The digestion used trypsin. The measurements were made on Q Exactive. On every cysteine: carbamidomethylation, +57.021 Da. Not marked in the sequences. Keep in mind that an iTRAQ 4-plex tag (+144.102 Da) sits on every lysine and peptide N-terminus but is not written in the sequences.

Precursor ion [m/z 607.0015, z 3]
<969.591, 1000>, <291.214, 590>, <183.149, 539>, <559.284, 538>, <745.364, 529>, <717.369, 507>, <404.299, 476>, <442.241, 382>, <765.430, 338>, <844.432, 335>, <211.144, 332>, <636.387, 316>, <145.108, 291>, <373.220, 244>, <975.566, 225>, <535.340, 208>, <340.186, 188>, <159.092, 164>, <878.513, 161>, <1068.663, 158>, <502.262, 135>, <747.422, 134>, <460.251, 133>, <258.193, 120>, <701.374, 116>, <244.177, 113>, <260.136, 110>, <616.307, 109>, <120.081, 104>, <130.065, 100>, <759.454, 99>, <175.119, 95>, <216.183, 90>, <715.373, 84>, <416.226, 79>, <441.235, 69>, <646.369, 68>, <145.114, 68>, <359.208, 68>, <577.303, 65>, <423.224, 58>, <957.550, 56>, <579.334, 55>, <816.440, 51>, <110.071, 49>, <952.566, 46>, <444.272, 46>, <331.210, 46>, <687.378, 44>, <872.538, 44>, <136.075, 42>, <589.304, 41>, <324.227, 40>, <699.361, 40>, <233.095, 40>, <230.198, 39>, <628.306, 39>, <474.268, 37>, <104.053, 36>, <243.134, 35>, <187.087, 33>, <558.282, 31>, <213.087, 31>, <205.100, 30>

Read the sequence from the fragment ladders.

With m/z 607.0015 and charge 3+, the precursor has a neutral mass of 1817.983 Da.

y-ion series, C-terminus onward, starting at 19.018 (water plus a proton):
y1 291.214: +272.196 = K(+144.10)
y2 404.299: +113.085 = L/I
y3 535.340: +131.041 = M
y4 636.387: +101.047 = T
y5 765.430: +129.043 = E
y6 878.513: +113.083 = L/I
y7 975.566: +97.053 = P
The gap from the last y ion to the whole peptide (MH+) is 843.42, which corresponds to a gap of unknown composition

b series | from N-terminus | start H+ (1.007):
b1 258.193: +257.186 = L/I with the terminal +144.10
b2 373.220: +115.027 = D
b3 502.262: +129.042 = E
b4 559.284: +57.022 = G
b5 745.364: +186.080 = W
b6 844.432: +99.068 = V

The peptide assignment is LDEGWVPLETMIK, for which the calculated mass is 1817.984 Da. The steps do not tell L from I, so the letters chosen there are not shown by the ladders.

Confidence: 0.99
Fragment matches: 104.053 immonium M, 145.108 cleaved tag, 159.092 immonium W, 183.149 PL-CO internal, 205.100 TM-CO internal, 211.144 PL internal, 230.198 a_1, 233.095 TM internal, 243.134 LE internal, 258.193 b_1, 291.214 y_1, 340.186 PLE internal, 373.220 b_2, 404.299 y_2, 441.235 PLET internal, 474.268 a_3, 502.262 b_3, 535.340 y_3, 559.284 b_4, 636.387 y_4, 715.373 y_11-NH3²⁺, 717.369 a_5, 745.364 b_5, 747.422 y_5-H2O, 765.430 y_5, 816.440 a_6, 844.432 b_6, 878.513 y_6, 957.550 y_7-H2O, 975.566 y_7